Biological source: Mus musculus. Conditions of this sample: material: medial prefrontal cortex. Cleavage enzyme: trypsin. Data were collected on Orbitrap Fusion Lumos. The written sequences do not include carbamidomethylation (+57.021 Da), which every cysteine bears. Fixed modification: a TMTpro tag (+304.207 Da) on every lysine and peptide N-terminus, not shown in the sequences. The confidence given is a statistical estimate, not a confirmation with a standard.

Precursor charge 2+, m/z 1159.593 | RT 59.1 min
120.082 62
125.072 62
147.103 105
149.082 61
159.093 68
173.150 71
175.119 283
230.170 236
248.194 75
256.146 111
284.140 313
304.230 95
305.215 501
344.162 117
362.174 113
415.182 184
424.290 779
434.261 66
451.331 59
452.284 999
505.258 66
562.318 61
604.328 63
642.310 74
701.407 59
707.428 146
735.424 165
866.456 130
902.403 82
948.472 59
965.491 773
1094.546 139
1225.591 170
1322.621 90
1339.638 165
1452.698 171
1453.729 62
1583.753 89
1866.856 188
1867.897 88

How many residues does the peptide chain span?
Peptide length = 17 residues.

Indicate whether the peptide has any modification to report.
None to report.

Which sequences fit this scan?
FPWMLNMEPYTVAGMAR
ID confidence: strong

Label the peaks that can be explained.
b1	452.284
a1	424.290
y9	965.491
tag ion	305.215
PW internal	284.140
y1	175.119
y16	1866.856
PWM internal	415.182
y13	1452.698
y11	1225.591
b3	735.424
y12	1339.638
a3	707.428
y10	1094.546
b4	866.456
PYT-H2O internal	344.162
PYT internal	362.174
PW-CO internal	256.146
y12-NH3	1322.621
y14	1583.753
b13-NH3	1867.897
PWMLN internal	642.310
immonium W	159.093
y5	505.258
y6	604.328
immonium F	120.082
y9-NH3	948.472

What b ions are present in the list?
b1, b3 and b4.

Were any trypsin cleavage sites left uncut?
No, none.